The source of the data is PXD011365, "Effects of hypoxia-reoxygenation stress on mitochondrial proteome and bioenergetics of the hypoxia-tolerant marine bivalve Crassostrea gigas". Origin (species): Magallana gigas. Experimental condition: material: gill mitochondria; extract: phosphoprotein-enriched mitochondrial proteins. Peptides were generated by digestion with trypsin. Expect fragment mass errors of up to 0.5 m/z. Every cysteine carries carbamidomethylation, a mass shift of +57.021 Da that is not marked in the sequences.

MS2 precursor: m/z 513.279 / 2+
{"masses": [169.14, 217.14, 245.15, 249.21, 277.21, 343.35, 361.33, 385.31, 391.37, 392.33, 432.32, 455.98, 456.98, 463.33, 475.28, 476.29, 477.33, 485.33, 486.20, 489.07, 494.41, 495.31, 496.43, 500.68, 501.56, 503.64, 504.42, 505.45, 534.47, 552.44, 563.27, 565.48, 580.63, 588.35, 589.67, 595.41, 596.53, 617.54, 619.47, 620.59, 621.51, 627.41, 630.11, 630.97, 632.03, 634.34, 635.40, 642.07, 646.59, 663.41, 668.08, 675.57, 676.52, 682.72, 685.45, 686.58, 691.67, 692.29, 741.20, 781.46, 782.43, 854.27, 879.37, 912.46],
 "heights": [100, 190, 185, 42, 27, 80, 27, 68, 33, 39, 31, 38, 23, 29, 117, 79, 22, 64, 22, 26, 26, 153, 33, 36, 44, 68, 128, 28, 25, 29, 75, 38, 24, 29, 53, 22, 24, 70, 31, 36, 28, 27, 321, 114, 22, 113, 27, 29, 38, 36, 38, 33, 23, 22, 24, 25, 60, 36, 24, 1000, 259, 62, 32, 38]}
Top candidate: IMFAMTAIK
Confidence in the match: 0.99
Elemental formula: C47H80N10O11S2; Calculated monoisotopic mass: 1024.5449 Da; Bonds covered: 6 of 8; Residues the ladder does not order: T6-I8
Marked peaks: y7 at 781.46, y7 13C at 782.43, a2 at 217.14, b2 at 245.15, precursor-H2O++ at 504.42, y6 at 634.34, y5 at 563.27, b3 at 392.33, y8 at 912.46, b8 at 879.37, y4 at 432.32, b4 at 463.33, y6 13C at 635.40